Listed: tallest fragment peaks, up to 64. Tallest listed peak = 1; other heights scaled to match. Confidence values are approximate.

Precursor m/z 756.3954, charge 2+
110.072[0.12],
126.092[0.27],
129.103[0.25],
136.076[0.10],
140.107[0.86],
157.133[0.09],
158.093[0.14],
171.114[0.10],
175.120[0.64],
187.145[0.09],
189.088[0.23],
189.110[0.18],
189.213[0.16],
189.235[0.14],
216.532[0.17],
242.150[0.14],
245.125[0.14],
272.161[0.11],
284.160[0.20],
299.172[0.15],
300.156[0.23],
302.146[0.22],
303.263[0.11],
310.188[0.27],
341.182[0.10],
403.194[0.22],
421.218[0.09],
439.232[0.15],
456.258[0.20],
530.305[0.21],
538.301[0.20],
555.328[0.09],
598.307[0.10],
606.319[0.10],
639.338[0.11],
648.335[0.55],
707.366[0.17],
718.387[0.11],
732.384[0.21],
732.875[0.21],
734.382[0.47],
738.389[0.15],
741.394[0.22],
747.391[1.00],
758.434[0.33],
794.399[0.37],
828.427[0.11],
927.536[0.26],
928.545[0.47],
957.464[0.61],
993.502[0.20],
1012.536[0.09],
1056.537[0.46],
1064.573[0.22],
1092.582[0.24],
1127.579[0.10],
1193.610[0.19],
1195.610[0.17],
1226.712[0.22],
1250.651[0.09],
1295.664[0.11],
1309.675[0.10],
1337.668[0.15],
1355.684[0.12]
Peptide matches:
1. (+42.01)-SGLRVYSTSVTGSR (confidence 99%)
Error: +1.5 ppm; Share of listed intensity explained: 49%; Cleavages seen: 11 of 13; From protein: SH3 domain-binding glutamic acid-rich-like protein 3 (SH3BGRL3, Q9H299); Species: Homo sapiens
Peak identities: 136.076 imm. Y; 158.093 y1-NH3+; 171.114 internal GL; 175.120 y1+; 189.088 internal ST; 245.125 y2-NH3+; 272.161 a3+; 300.156 b3+; 302.146 y3-NH3+; 403.194 y4-NH3+; 439.232 b4-NH3+; 456.258 b4+; 538.301 b5-NH3+; 555.328 b5+; 598.307 y11-NH3++; 606.319 y6+; 707.366 y7+; 718.387 b6+; 747.391 precursor-H2O++; 794.399 y8+; 957.464 y9+; 993.502 b9+; 1056.537 y10+; 1064.573 a10+; 1092.582 b10+; 1193.610 b11+; 1195.610 y11-NH3+; 1250.651 b12+; 1309.675 a13+; 1337.668 b13+

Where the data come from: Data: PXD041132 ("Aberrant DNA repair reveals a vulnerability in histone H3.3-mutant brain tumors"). Species: Homo sapiens. The sample: strain: U2OS; material: cells (histone gel bands from total extract). Digestion enzyme: trypsin. Mass spectrometer Q Exactive HF, fragmentation HCD.